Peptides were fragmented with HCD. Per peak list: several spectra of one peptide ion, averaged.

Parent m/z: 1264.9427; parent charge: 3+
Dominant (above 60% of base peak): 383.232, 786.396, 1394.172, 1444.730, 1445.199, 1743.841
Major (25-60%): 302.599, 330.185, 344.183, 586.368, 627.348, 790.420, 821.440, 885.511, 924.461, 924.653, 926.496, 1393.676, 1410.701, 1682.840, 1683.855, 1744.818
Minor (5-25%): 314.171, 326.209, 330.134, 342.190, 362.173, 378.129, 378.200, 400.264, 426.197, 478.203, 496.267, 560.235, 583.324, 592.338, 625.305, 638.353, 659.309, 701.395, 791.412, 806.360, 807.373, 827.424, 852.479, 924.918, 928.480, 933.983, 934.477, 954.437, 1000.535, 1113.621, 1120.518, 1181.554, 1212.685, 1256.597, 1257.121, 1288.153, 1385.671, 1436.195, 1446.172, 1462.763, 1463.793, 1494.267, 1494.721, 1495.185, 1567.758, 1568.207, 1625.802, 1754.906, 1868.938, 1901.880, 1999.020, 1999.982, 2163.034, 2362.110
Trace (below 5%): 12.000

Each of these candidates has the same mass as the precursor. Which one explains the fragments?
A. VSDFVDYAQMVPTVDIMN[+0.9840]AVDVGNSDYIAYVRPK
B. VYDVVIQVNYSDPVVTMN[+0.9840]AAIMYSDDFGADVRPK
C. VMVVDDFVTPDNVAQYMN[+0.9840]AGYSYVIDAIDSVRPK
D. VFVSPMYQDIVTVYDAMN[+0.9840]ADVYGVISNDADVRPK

VMVVDDFVTPDNVAQYMN[+0.9840]AGYSYVIDAIDSVRPK, listed as C. Matches (b and y ions) = 1 for A, 3 for B, 23 for C and 1 for D.

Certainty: 98%
Identified fragments: [(314.171, "int. VVD"), (330.134, "int. VDD"), (330.185, "b3"), (342.190, "y6-H2O++"), (362.173, "int. DFV"), (378.129, "int. DDF"), (383.232, "y3-NH3"), (400.264, "y3"), (426.197, "int. PDNV"), (586.368, "y5"), (659.309, "b6"), (701.395, "y6"), (806.360, "b7"), (807.373, "b7 isotope"), (885.511, "y8"), (1000.535, "y9"), (1113.621, "y10"), (1181.554, "y21++"), (1212.685, "y11"), (1288.153, "y23++"), (1385.671, "y25-NH3++"), (1394.172, "y25++"), (1436.195, "y26-NH3++"), (1444.730, "y26++"), (1462.763, "y13"), (1494.267, "y27++"), (1567.758, "y28++"), (1625.802, "y14"), (1682.840, "y15"), (1683.855, "y15 isotope"), (1868.938, "y17"), (1999.982, "y18"), (2163.034, "y19"), (2362.110, "y21")]